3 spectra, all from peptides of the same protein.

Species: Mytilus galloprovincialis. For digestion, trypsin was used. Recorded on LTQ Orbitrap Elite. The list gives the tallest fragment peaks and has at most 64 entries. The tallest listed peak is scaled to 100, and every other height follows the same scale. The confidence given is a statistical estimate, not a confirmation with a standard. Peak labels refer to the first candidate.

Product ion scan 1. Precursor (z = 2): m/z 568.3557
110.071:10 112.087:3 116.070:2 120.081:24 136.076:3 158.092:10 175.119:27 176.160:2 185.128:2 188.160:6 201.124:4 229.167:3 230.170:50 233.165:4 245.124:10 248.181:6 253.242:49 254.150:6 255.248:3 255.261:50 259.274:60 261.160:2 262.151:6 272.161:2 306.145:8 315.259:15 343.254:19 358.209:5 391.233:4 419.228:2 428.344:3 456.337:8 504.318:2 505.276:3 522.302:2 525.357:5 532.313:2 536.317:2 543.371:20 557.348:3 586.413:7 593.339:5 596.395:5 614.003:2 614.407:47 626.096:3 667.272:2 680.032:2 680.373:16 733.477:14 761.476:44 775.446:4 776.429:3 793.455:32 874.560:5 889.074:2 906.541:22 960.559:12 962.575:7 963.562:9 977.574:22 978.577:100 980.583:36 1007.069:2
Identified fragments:
175.119 → y(1)
262.151 → y(2)
522.302 → y(4)
593.339 → y(5)
680.373 → y(6)
793.455 → y(7)
343.254 → b(1)
456.337 → b(2)
543.371 → b(3)
614.407 → b(4)
761.476 → b(5)
874.560 → b(6)
158.092 → y(1)-NH3
245.124 → y(2)-NH3
358.209 → y(3)-NH3
505.276 → y(4)-NH3
775.446 → y(7)-H2O
776.429 → y(7)-NH3
525.357 → b(3)-H2O
596.395 → b(4)-H2O
315.259 → a(1)
428.344 → a(2)
586.413 → a(4)
733.477 → a(5)
254.150 → internal LSA-H2O
272.161 → internal LSA
306.145 → internal SAF
419.228 → internal LSAF
112.087 → imm R-NH3
120.081 → imm F
230.170 → cleaved tag
Peptide matches:
  [+229.1629]-LLSAFLSR | confident

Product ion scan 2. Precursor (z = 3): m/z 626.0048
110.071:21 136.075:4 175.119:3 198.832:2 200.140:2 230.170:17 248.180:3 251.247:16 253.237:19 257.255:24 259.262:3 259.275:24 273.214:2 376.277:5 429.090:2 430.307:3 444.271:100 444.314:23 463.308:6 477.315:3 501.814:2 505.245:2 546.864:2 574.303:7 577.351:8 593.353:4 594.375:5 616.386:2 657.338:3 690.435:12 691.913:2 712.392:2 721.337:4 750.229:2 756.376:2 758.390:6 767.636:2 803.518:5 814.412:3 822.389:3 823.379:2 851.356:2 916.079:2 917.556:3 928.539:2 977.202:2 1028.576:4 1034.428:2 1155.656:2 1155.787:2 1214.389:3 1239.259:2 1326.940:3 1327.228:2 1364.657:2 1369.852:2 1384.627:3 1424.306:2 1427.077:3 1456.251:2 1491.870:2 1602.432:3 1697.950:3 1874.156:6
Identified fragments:
376.277 → y(1)
463.308 → y(2)
577.351 → y(3)
690.435 → y(4)
803.518 → y(5)
917.556 → y(6)
1155.656 → y(8)
574.303 → b(4)
721.337 → b(5)
822.389 → b(6)
657.338 → b(5)-CH4SO
758.390 → b(6)-CH4SO
110.071 → imm H
230.170 → cleaved tag
Peptide matches:
  [+229.1629]-SEAGM[+15.9949]THNILNSK[+229.1629] | confident

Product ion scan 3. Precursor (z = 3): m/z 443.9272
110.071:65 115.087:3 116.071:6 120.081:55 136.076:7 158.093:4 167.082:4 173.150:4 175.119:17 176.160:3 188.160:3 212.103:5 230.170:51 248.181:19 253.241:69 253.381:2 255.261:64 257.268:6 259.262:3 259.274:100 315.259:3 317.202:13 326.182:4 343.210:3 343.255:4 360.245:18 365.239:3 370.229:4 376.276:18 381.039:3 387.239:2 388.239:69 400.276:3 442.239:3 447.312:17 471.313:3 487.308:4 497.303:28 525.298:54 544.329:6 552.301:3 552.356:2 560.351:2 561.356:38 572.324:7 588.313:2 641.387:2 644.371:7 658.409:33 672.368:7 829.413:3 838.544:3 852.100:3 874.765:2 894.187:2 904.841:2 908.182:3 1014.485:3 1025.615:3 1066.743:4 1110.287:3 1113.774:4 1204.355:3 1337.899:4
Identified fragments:
376.276 → y(1)
447.312 → y(2)
561.356 → y(3)
658.409 → y(4)
317.202 → b(1)
388.239 → b(2)
525.298 → b(3)
672.368 → b(4)
442.239 → b(6)(2+)
544.329 → y(3)-NH3
641.387 → y(4)-NH3
370.229 → b(2)-H2O
360.245 → a(2)
497.303 → a(3)
644.371 → a(4)
212.103 → internal PN
110.071 → imm H
120.081 → imm F
230.170 → cleaved tag
Peptide matches:
  [+229.1629]-SAHFPNAK[+229.1629] | confident

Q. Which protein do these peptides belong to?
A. EF-hand domain-containing protein (MGAL_10B044847, A0A8B6BEK1).

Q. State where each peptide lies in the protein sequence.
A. LLSAFLSR (432-439), SEAGMTHNILNSK (462-474), SAHFPNAK (714-721).

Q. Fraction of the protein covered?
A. They cover 3% of the protein, 29 of its 948 residues.